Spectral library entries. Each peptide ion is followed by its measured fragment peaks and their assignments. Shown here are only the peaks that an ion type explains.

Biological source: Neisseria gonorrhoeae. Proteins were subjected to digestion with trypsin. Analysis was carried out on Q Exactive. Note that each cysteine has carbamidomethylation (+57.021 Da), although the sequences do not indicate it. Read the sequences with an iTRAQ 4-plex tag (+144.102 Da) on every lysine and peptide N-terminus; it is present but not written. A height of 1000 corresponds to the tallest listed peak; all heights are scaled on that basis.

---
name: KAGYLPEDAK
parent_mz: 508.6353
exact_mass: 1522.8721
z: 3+
mz: [136.076, 199.108, 227.103, 291.217, 342.130, 362.255, 389.319, 417.314, 460.262, 460.353, 477.282, 488.352, 517.376, 545.372, 588.314, 606.325, 680.440, 685.366, 703.378, 708.435, 793.520, 821.518]
RelativeIntensity: [74, 54, 30, 177, 46, 408, 56, 53, 12, 29, 181, 44, 29, 271, 67, 155, 1000, 22, 350, 458, 153, 77]
assignment: ["imm. Y", "int PE-CO", "int PE", "y1", "int PED", "y2", "a1", "b1", "y3-NH3", "a2", "y3", "b2", "a3", "b3", "y4-H2O", "y4", "a4", "y5-H2O", "y5", "b4", "a5", "b5"]
Assignment confidence: 0.90

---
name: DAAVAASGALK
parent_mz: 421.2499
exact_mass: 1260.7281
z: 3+
mz: [141.066, 145.061, 145.109, 159.076, 198.087, 216.098, 260.136, 291.215, 303.179, 331.173, 374.216, 384.198, 402.211, 404.299, 473.284, 475.338, 501.279, 532.358, 572.316, 619.390, 643.352, 672.415, 690.428, 712.375, 769.396]
RelativeIntensity: [20, 59, 102, 14, 30, 41, 110, 710, 46, 218, 180, 19, 1000, 499, 157, 140, 756, 229, 479, 152, 57, 16, 30, 47, 20]
assignment: ["int AS-H2O", "int SG", "whole tag", "int AS", "int ASG-H2O", "int ASG", "b1", "y1", "a2", "b2", "a3", "b3-H2O", "b3", "y2", "a4", "y3", "b4", "y4", "b5", "y5", "b6", "y6-H2O", "y6", "b7-H2O", "b8-H2O"]
Assignment confidence: 0.99